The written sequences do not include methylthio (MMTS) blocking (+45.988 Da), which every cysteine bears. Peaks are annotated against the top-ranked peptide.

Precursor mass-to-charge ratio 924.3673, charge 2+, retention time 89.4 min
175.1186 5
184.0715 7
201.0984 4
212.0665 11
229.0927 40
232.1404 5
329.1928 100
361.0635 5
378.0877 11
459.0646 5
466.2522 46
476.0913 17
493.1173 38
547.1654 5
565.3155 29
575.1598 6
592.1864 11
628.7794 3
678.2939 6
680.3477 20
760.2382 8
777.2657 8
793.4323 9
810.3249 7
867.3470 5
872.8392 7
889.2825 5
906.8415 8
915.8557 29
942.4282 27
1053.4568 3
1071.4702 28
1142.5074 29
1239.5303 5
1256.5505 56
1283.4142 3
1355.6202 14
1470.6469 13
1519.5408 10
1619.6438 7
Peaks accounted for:
m/z 175.1186: y1
m/z 201.0984: a2
m/z 212.0665: b2-17
m/z 229.0927: b2
m/z 232.1404: y2
m/z 329.1928: y3
m/z 361.0635: b3-17
m/z 378.0877: b3
m/z 466.2522: y4
m/z 476.0913: b4-17
m/z 493.1173: b4
m/z 565.3155: y5
m/z 575.1598: b5-17
m/z 592.1864: b5
m/z 628.7794: y11^2+
m/z 680.3477: y6
m/z 760.2382: b7-17
m/z 777.2657: b7
m/z 793.4323: y7
m/z 810.3249: y14^2+
m/z 867.3470: y15^2+
m/z 889.2825: b8-17
m/z 915.8557: precursor-17^2+
m/z 942.4282: y8
m/z 1053.4568: y9-18
m/z 1071.4702: y9
m/z 1142.5074: y10
m/z 1239.5303: y11-17
m/z 1256.5505: y11
m/z 1283.4142: b11
m/z 1355.6202: y12
m/z 1470.6469: y13
m/z 1519.5408: b13
m/z 1619.6438: y14
Candidate: NNCDVNAECIDVHPGR
Confidence in the match: almost certain, 99%
Modified residues: only the fixed ones; Theoretical neutral mass: 1846.7219 Da; Explained intensity: 94%; Backbone bonds with an ion: 15 of 15; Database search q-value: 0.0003; From protein: EGF-like domain-containing protein (HPBE_LOCUS13416, A0A183FXV5); Residues: 437-452; Taxon: Heligmosomoides polygyrus; Order not shown by the fragments: none

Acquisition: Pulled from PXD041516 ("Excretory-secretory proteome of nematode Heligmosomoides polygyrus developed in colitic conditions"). The analysed material came from Heligmosomoides polygyrus bakeri. The sample: material: excretory-secretory products; time: L4 stage (6 days post infection). Peptides were generated by digestion with trypsin. The instrument in this experiment was LTQ Orbitrap Elite.